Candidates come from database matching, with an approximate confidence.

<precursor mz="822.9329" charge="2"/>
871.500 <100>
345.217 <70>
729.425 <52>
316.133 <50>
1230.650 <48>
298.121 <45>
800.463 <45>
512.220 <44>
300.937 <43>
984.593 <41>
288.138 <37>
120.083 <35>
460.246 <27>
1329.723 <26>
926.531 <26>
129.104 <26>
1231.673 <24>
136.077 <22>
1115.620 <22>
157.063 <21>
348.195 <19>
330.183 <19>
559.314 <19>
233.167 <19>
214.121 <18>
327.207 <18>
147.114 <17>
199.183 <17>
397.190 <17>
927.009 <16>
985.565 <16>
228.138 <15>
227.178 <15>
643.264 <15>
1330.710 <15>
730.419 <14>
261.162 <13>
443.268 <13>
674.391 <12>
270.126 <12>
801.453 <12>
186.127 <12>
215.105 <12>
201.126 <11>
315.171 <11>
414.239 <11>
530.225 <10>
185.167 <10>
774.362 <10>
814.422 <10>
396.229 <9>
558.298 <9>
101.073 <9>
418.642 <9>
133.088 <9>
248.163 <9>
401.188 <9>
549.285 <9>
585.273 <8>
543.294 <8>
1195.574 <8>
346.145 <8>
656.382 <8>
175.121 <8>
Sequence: EWVDMIAAGIVDPTK
ID confidence: very high, 99%
Could also be: -
Modified residues: none | Elemental formula: C74H117N17O23S | Error: +17.2 ppm | Explained intensity: 58% | Bond coverage: 12 of 14 | Precursor neutral mass: 1643.851 Da | Specificity: one end was not made by the enzyme | Order not fixed by the main ion series: E1-W2, G9-I10
What each peak is:
- y1-H2O, 129.104
- y1, 147.114
- VD internal, 215.105
- y2, 248.163
- a2, 288.138
- b2-H2O, 298.121
- b2, 316.133
- y3-H2O, 327.207
- y3, 345.217
- VDM internal, 346.145
- b3-H2O, 397.190
- WVD internal, 401.188
- y4, 460.246
- b4-H2O, 512.220
- b4, 530.225
- y5, 559.314
- b5-H2O, 643.264
- y7, 729.425
- b6, 774.362
- y8, 800.463
- parent-NH3 2+, 814.422
- y9, 871.500
- y10, 984.593
- y11, 1115.620
- y12, 1230.650
- y13, 1329.723

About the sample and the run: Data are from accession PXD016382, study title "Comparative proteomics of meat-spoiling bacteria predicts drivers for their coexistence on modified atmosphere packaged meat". Conditions of this sample: material: bacterial cells; medium: meat simulation medium; time: exponential growth phase. Proteins were proteolysed with trypsin. These are HCD spectra acquired on Q Exactive HF-X.